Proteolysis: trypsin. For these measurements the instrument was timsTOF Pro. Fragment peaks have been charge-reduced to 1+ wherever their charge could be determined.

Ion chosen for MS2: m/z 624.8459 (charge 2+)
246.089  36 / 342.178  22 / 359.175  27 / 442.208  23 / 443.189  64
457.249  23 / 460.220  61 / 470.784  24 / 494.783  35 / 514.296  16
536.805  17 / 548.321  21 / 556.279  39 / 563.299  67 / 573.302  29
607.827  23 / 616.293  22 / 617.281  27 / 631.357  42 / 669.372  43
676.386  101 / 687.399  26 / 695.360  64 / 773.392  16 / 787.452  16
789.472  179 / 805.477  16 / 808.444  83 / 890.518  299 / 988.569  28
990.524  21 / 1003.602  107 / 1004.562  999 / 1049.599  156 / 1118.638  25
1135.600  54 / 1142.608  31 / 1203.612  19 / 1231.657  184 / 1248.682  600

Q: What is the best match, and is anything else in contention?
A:
1) LMPVIM[Oxidation]IIM[Oxidation]R (almost certain, 99%)

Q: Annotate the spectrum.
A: {"1004.562": "y8", "1248.682": "precursor", "808.444": "y6", "695.360": "y5", "1135.600": "y9", "631.357": "y5-CH4SO", "457.249": "int. PVIM[Oxidation]", "342.178": "b3", "548.321": "y4"}

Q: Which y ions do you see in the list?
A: y4, y5, y6, y8 and y9.